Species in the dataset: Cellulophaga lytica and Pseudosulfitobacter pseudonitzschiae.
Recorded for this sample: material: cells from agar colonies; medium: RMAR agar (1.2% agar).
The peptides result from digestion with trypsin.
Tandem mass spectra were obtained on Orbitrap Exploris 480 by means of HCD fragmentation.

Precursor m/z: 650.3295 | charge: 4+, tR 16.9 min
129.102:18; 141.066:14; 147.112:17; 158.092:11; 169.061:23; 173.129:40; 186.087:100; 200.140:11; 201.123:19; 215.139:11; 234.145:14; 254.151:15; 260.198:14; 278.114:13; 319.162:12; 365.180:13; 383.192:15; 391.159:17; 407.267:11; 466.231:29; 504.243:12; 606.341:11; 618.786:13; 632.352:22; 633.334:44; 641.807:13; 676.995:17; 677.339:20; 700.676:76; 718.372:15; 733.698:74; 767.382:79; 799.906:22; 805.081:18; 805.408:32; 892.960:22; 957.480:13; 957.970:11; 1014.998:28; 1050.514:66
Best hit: ANITVADESVYHRHTVQGGESLSK - 0.99
Precursor error: +2.1 ppm | Matched intensity: 74% | Source protein: Peptidoglycan-binding lysin domain protein (Celly_0179, F0RGI9) | Location: 63-86 | Taxon: Cellulophaga lytica | Neutral mass: 2597.289 Da | Residues whose order the peaks leave open: A1-N2, S9-V10, H12-V16, G18-L22
Assigned peaks: 129.102 [y1-H2O] | 147.112 [y1] | 158.092 [a2] | 169.061 [b2-NH3] | 173.129 [internal-TV-CO] | 186.087 [b2] | 201.123 [internal-TV] | 215.139 [internal-IT] | 234.145 [y2] | 383.192 [b4-NH3] | 641.807 [b12-H2O^2] | 676.995 [y18^3] | 677.339 [y7] | 700.676 [y19^3] | 718.372 [y13^2] | 733.698 [y20^3] | 767.382 [y21^3] | 799.906 [y14^2] | 805.081 [y22^3] | 805.408 [y8] | 892.960 [y16^2] | 957.480 [y17^2] | 1014.998 [y18^2] | 1050.514 [y19^2]